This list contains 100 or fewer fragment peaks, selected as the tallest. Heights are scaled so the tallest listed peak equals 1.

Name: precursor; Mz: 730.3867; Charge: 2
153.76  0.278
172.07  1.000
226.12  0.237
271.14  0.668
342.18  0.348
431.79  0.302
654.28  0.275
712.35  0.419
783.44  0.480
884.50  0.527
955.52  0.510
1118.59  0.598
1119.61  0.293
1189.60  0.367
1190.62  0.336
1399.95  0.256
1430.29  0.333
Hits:
- GNVAYATSTGGIVNK(+8.01) (0.90)
Mods: a heavy SILAC label on K15 | Intensity explained: 57% | Bond coverage: 6 of 14 | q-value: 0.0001 | Source protein: Isoaspartyl peptidase/L-asparaginase (ASRGL1, Q7L266) | Protein positions: 178-192 | Taxon: Homo sapiens
Assigned peaks:
m/z 172.07: b2
m/z 271.14: b3
m/z 342.18: b4
m/z 783.44: y8
m/z 884.50: y9
m/z 955.52: y10
m/z 1118.59: y11

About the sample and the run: In terms of species, the sample is from Homo sapiens. Recorded for this sample: strain: MKN-74; material: cells; health: stomach cancer; fraction: fraction 7. The protease used was trypsin. Tandem mass spectra were obtained on Q Exactive by means of HCD fragmentation.